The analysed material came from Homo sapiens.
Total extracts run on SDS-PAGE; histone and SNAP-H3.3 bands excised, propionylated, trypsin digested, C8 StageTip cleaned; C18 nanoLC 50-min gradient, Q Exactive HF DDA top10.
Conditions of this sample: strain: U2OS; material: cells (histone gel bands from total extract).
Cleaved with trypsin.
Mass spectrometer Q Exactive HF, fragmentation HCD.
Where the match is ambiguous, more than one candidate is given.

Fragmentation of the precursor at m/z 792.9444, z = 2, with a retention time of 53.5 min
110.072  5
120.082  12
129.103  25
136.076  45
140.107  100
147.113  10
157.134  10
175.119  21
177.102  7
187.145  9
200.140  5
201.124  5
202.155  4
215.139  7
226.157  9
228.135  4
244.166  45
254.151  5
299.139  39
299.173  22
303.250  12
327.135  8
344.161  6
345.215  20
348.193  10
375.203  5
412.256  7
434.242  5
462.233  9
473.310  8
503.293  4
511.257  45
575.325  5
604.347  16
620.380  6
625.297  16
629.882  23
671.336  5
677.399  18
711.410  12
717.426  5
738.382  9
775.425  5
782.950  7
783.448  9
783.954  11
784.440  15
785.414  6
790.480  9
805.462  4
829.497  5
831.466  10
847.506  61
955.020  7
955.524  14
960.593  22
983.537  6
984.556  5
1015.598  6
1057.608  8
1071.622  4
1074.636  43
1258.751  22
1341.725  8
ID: YYK(prop)NIGLGFKTPK
ID confidence: 0.90
Also possible: none
Modified residues: propionylation on K3; Elemental formula: C77H117N17O19; Calculated mass: 1583.8712 Da; Error: +1.9 ppm; Explained intensity: 66%; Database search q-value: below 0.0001; Protein: Small ribosomal subunit protein uS17 (RPS11, P62280); Taxon: Homo sapiens; Residues the ladder does not order: none
Matched peaks:
110.072  5 unassigned
120.082  12 imm F
129.103  25 y1-H2O
136.076  45 imm Y
140.107  100 unassigned
147.113  10 y1
157.134  10 unassigned
175.119  21 unassigned
177.102  7 unassigned
187.145  9 unassigned
200.140  5 int NI-CO
201.124  5 unassigned
202.155  4 unassigned
215.139  7 unassigned
226.157  9 y2-H2O
228.135  4 int NI
244.166  45 y2
254.151  5 unassigned
299.139  39 a2
299.173  22 int K(prop)N
303.250  12 unassigned
327.135  8 b2
344.161  6 unassigned
345.215  20 y3
348.193  10 int YK(prop)
375.203  5 int GLGF
412.256  7 int K(prop)NI
434.242  5 int GFKT
462.233  9 int YK(prop)N
473.310  8 y4
503.293  4 unassigned
511.257  45 b3
575.325  5 unassigned
604.347  16 unassigned
620.380  6 y5
625.297  16 b4
629.882  23 y11(2+)
671.336  5 unassigned
677.399  18 y6
711.410  12 y12(2+)
717.426  5 unassigned
738.382  9 b5
775.425  5 unassigned
782.950  7 unassigned
783.448  9 unassigned
783.954  11 unassigned
784.440  15 p-NH3(2+)
785.414  6 unassigned
790.480  9 y7
805.462  4 unassigned
829.497  5 y8-H2O
831.466  10 unassigned
847.506  61 y8
955.020  7 unassigned
955.524  14 unassigned
960.593  22 y9
983.537  6 unassigned
984.556  5 unassigned
1015.598  6 unassigned
1057.608  8 y10-NH3
1071.622  4 unassigned
1074.636  43 y10
1258.751  22 y11
1341.725  8 b11